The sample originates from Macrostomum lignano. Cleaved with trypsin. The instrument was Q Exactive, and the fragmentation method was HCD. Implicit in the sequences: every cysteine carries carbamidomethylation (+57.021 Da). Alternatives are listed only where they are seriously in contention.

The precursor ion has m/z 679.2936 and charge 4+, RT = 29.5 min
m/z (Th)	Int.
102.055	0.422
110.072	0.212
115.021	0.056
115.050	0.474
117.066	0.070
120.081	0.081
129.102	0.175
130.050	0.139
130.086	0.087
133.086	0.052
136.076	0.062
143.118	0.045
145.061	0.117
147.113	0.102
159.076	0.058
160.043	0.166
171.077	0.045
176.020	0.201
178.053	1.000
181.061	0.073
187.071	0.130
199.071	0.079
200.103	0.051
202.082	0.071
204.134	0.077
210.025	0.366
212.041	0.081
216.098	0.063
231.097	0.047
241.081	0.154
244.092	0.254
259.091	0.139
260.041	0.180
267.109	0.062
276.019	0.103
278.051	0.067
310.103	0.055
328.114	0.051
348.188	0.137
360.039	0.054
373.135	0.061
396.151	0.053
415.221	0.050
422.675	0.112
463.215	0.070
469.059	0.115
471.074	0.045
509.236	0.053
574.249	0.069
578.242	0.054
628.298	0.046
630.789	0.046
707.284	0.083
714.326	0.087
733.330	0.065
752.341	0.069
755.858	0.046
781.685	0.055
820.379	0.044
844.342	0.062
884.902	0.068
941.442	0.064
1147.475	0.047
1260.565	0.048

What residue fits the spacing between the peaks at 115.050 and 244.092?
The residue mass of glutamate (E) is 129.043, which matches the gap of 129.042.

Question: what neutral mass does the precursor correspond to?
That works out to 2713.145 Da: (m/z − 1.00728) × 4.

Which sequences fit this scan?
GGEESGGGSDLEEHIITTTHEDDGSGK
Chance of being right: 0.99
Other contenders: none in contention

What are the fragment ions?
ion	m/z
imm E	102.055
imm H	110.072
b2	115.050
y1-H2O	129.102
y1-NH3	130.086
y1	147.113
int. SGG	202.082
y2	204.134
a3	216.098
b3	244.092
y4	348.188
b4	373.135
int. EEH	396.151
y8++	422.675
y5	463.215
int. LEEH	509.236
y11++	574.249
y6	578.242
y12++	630.789
y7	707.284
y20+++	714.326
y21+++	733.330
y22+++	752.341
y14++	755.858
y15++	820.379
y8	844.342
y16++	884.902
y17++	941.442
y11	1147.475
y12	1260.565

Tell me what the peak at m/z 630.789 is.
At m/z 630.789 the ion is y12++, which denotes the last 12 residues (ITTTHEDDGSGK), charge 2+.

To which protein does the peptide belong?
GON domain-containing protein (A0A1I8G1P9), residues 4001 to 4027 (shared; other genes: 1).